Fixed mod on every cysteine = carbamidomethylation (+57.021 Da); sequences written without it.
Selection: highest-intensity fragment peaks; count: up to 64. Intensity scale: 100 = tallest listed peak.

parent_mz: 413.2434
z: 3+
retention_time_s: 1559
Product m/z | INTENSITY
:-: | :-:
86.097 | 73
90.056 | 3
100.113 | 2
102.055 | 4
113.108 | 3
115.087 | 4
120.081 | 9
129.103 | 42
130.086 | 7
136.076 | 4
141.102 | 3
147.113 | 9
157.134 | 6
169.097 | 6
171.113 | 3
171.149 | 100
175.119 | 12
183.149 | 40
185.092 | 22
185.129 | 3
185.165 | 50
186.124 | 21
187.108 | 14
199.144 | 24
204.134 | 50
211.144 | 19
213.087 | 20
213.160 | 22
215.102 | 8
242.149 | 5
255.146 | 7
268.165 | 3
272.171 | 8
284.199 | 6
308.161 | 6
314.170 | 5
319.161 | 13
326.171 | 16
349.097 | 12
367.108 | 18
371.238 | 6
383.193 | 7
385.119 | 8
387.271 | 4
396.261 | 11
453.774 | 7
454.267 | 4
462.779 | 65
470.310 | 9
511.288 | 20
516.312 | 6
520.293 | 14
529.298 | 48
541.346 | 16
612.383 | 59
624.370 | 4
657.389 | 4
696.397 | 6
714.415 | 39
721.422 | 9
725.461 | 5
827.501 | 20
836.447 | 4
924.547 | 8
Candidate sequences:
1. VVDPLGKPLDGK (confidence 0.99)
Mods: none
Precursor mass error: +0.5 ppm
Protein match: ATP synthase subunit alpha (atpA, Q1CWT2)
Position in protein: 107-118
Species: Myxococcus xanthus
Neutral mass: 1236.708 Da
Residues the ladder does not order: P8-L9
Peak labels:
86.097 → immonium L/I
129.103 → y1-18
130.086 → y1-17
147.113 → y1
171.113 → int(LG)
171.149 → a2
183.149 → int(PL-28)
185.092 → int(DP-28)
186.124 → y2-18
187.108 → y2-17
199.144 → b2
204.134 → y2
211.144 → int(PL)
213.087 → int(DP)
215.102 → int(VD)
268.165 → int(PLG)
314.170 → b3
319.161 → y3
326.171 → int(DPL)
383.193 → int(DPLG)
396.261 → int(PLGK)
453.774 → y9-18^2
454.267 → y9-17^2
462.779 → y9^2
511.288 → y5-18
520.293 → y10^2
529.298 → y5
657.389 → y6
714.415 → y7
827.501 → y8
924.547 → y9

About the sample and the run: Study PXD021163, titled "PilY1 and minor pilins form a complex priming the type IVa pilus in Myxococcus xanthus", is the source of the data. The analysed material came from Myxococcus xanthus DK 1622. Conditions of this sample: strain: DK1622 derivative. Protein cleavage by trypsin. The instrument used was Q Exactive.